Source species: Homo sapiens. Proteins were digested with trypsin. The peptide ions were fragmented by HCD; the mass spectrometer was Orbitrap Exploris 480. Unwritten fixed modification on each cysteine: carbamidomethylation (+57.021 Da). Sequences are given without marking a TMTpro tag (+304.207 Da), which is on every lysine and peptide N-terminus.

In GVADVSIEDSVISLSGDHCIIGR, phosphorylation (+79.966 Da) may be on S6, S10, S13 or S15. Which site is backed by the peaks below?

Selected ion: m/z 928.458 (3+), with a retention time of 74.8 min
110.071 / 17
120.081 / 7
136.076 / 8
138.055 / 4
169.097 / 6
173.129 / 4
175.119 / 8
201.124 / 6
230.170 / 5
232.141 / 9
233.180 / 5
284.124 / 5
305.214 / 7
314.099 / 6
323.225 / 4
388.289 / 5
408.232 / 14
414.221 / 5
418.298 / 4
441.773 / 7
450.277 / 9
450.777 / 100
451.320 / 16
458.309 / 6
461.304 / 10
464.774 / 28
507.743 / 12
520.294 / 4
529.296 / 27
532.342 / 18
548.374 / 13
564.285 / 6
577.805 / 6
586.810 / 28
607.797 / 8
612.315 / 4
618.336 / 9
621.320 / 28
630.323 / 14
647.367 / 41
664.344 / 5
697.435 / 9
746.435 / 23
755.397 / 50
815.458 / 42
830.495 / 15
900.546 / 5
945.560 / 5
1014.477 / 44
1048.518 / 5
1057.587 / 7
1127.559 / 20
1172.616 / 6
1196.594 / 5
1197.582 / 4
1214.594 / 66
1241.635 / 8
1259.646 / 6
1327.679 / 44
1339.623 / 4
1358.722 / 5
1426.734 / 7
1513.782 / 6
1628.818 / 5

Ion evidence (y14 at 1513.782 and y15 at 1628.818) fits S6, not S10. The ion evidence from y11²⁺ at 607.797, y11 at 1214.594 and y12 at 1327.679 matches a modified S6 and not a modification on S13. Evidence: y9 at 1014.477, y11 at 1214.594 and y12 at 1327.679. Fits S6. Does not fit S15. Answer: S6 (GVADVS(+79.97)IEDSVISLSGDHCIIGR).

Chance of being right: 99%
Fragment ions:
110.071: imm. H
173.129: int(IS-CO)
175.119: y1
201.124: int(IS)
232.141: y2
305.214: tag ion
458.309: y4
461.304: b2
507.743: y9²⁺
532.342: b3
564.285: y10²⁺
607.797: y11²⁺
618.336: y5
647.367: b4
664.344: y12²⁺
746.435: b5
755.397: y6
815.458: b6-H3PO4
1014.477: y9
1057.587: b8-H3PO4
1127.559: y10
1172.616: b9-H3PO4
1196.594: y11-H2O
1214.594: y11
1259.646: b10-H3PO4
1327.679: y12
1358.722: b11-H3PO4
1426.734: y13
1513.782: y14
1628.818: y15